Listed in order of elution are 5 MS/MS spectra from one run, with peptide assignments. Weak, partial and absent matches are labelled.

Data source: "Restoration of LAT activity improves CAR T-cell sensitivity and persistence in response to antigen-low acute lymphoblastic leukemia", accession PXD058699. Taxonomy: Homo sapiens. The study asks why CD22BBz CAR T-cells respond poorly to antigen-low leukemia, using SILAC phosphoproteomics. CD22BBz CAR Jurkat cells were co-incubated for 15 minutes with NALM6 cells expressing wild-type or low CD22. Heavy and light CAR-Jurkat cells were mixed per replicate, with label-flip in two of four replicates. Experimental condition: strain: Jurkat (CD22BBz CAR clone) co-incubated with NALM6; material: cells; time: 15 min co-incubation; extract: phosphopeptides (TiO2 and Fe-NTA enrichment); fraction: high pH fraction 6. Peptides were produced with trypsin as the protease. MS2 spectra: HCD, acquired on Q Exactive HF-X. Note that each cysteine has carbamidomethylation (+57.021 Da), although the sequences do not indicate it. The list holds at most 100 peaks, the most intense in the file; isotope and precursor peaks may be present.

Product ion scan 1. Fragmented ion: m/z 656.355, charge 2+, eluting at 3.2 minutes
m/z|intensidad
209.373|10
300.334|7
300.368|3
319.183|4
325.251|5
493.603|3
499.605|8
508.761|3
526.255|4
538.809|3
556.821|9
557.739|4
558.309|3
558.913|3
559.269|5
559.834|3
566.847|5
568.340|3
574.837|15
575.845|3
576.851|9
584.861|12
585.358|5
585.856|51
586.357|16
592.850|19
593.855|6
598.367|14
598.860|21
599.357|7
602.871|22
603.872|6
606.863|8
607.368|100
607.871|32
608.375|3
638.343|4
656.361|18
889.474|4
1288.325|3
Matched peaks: no ion series assigned
Proposed peptide: no reliable match
Measured neutral mass: 1310.695 Da

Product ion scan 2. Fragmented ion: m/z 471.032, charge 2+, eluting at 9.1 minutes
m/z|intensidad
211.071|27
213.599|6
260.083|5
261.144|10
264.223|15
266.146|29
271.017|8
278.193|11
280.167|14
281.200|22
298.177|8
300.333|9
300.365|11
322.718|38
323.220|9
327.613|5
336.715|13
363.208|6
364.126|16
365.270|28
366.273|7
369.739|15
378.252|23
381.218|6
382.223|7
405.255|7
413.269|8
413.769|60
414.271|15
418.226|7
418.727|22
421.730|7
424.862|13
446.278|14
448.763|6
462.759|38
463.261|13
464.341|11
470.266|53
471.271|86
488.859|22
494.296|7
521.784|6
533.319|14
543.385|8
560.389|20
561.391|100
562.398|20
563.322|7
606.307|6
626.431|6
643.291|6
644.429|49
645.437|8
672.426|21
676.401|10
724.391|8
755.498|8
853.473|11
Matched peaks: no ion series assigned
Proposed peptide: none found
Measured neutral mass: 940.049 Da

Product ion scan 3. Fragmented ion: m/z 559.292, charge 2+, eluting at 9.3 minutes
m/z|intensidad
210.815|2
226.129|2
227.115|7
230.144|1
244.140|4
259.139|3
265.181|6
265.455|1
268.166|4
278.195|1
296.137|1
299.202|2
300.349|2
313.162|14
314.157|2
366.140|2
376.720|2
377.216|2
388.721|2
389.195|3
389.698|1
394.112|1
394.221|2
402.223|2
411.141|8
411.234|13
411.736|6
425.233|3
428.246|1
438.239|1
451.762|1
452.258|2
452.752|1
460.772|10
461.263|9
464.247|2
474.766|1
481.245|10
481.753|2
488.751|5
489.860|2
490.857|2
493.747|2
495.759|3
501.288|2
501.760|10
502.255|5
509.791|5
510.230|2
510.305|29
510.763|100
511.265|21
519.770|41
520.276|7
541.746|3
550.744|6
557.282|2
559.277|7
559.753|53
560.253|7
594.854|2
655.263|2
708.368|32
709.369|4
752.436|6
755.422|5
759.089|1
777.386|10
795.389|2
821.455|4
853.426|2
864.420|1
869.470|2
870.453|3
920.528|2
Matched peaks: no ion series assigned
Proposed peptide: none found
Measured neutral mass: 1116.569 Da

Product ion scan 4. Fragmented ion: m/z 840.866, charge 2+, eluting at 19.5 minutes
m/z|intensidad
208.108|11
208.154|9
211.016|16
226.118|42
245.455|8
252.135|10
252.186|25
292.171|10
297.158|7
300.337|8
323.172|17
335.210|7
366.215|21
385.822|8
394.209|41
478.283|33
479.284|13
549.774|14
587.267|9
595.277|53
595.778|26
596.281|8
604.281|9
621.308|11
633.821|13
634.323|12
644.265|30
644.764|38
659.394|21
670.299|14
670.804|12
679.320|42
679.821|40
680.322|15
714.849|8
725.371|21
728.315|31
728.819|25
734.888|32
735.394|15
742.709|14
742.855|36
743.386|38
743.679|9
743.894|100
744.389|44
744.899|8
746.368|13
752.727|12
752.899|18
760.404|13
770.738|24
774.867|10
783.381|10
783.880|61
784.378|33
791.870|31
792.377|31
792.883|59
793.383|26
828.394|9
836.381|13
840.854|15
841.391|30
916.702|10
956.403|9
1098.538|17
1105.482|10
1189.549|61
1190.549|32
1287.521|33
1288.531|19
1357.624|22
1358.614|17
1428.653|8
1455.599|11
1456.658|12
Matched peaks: no ion series assigned
Proposed peptide: not identified
Measured neutral mass: 1679.717 Da

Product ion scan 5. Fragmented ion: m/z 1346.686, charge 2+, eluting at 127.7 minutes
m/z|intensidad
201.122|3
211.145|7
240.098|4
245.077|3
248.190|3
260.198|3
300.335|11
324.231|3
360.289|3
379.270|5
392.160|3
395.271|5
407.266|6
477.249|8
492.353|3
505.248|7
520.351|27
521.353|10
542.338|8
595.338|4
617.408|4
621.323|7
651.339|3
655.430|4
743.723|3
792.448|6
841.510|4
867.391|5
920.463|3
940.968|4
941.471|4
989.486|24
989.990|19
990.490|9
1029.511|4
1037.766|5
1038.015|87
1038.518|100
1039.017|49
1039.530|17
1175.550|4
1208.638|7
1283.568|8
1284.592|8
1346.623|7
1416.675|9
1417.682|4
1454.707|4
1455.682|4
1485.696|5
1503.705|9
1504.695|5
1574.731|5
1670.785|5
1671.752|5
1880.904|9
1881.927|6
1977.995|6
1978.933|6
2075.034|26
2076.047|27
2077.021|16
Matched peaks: 260.198: y2 +LK, 792.448: y8, 1208.638: y12, 1454.707: y14 +MD, 1670.785: y16 +TD, 1880.904: y18 +PL, 940.968: y18++, 1977.995: y19 +P, 989.486: y19++, 2075.034: y20 +P, 1038.015: y20++, 392.160: b3 +LT(+79.97)P, 505.248: b4 +L, 1029.511: y20-NH3++, 407.266: b4-H3PO4, 520.351: b5-H3PO4, 617.408: b6-H3PO4, 477.249: a4, 201.122: internal SL, 211.145: internal PL, 324.231: internal PLL, 621.323: internal PPPLTD, 521.353: b5-H3PO4 M+1, 941.471: y18++ M+1, 989.990: y19++ M+1, 990.490: y19++ M+2, 1038.518: y20++ M+1, 1039.017: y20++ M+2, 2076.047: y20 M+1
Proposed peptide: LT(+79.97)PLLPPPLTDMDSTLDSSTGSLLK, probability 90%
Modifications: phosphorylation on T2 | Formula: C115H195N26O43PS | Cleavages seen: 10 of 24 | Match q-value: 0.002 | Protein: Inner nuclear membrane protein Man1 (LEMD3, Q9Y2U8) | Measured neutral mass: 2691.357 Da | Residues the ladder does not order: L1-P3, P8-L9, T10-D11, M12-D13, S14-D17, S18-L23, L24-K25